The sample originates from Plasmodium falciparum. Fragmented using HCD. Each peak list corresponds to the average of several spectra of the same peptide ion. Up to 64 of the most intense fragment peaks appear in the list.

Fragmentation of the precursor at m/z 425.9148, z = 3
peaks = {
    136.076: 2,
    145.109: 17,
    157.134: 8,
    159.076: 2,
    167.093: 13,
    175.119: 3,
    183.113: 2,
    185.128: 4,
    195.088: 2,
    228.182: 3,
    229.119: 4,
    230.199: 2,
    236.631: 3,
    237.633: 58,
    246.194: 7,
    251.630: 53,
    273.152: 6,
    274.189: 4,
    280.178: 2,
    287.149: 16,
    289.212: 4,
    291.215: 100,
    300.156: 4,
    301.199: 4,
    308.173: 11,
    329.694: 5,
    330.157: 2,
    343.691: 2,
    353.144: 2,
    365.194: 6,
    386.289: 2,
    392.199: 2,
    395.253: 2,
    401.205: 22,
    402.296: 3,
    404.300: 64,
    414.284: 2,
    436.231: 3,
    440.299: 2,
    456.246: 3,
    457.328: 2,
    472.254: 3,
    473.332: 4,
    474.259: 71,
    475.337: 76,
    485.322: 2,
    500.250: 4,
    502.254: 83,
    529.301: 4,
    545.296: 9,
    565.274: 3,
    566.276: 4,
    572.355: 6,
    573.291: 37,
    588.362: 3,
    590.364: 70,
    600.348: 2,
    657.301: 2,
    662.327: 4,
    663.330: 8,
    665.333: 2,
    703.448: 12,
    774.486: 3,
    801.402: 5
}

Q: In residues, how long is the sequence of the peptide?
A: The peptide is 9 residues long.

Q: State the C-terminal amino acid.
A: K, that is, lysine.

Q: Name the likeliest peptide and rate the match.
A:
1. [iTRAQ4plex]-YGHALDALK[iTRAQ4plex] (firm, 99%)

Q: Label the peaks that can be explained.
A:
- Imm-Y, 136.08
- intact tag, 145.11
- int(AL-CO), 157.13
- int(GH-CO), 167.09
- int(AL), 185.13
- int(GH), 195.09
- int(LD), 229.12
- b3++, 251.63
- y1-NH3, 274.19
- a1, 280.18
- b4++, 287.15
- y1, 291.22
- int(ALD), 300.16
- b1, 308.17
- b5++, 343.69
- b2, 365.19
- y2-H2O, 386.29
- b6-H2O++, 392.20
- b6++, 401.21
- y2, 404.30
- y3-H2O, 457.33
- a3, 474.26
- y3, 475.34
- b3, 502.25
- a4, 545.30
- y4-H2O, 572.36
- b4, 573.29
- y4, 590.36
- y5, 703.45
- y6, 774.49
- b6, 801.40

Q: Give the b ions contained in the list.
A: b1, b2, b3, b4, b5 and b6.

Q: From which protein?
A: Eukaryotic translation initiation factor 2 subunit 1 (eIF2alpha, Q8IBH7), residues 145 to 153.